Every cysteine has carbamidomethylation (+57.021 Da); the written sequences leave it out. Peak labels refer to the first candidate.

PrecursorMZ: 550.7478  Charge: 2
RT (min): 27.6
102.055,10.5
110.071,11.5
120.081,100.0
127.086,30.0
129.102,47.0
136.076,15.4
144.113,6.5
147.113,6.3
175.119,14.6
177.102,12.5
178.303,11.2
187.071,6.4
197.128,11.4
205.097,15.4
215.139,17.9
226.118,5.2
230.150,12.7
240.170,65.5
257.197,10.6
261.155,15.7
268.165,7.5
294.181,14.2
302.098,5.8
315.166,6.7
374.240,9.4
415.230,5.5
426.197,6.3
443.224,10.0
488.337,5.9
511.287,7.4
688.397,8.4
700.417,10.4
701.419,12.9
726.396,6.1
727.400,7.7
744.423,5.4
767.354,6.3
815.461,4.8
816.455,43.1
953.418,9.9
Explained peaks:
- y2 +KF, 294.181
- y7, 767.354
- y9 +GE, 953.418
- b2 +FG, 205.097
- a2, 177.102
- int. EGD, 302.098
- imm. E, 102.055
- imm. F, 120.081
Call: FGEGDEATKF
Confidence in the match: 75%

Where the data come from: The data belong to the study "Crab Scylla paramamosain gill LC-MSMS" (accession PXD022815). The sample derives from Scylla paramamosain. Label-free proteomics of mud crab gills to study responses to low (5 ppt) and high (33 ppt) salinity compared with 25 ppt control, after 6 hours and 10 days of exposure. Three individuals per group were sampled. The enzyme used for digestion was trypsin. Tandem mass spectra were obtained on Orbitrap Fusion Lumos by means of HCD fragmentation.